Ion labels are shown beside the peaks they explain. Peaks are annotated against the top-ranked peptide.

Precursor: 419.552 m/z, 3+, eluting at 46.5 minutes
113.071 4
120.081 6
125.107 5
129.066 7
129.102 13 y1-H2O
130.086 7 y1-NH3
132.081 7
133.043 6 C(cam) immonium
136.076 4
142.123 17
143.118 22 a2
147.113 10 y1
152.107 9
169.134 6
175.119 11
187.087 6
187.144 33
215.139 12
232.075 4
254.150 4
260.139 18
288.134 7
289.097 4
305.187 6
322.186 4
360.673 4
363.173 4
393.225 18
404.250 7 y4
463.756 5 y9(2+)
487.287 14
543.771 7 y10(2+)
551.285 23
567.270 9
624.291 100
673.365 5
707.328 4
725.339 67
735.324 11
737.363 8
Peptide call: GLC[+57.0215]GAIH[+57.0215]SSVAK, probability 35%

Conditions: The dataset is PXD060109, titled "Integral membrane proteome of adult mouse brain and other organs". The sample analysed here came from Mus musculus. Sample details: genotype: wild type; material: bladder; extract: integral membrane fraction (carbonate-extracted); time: adult. For digestion, trypsin was used.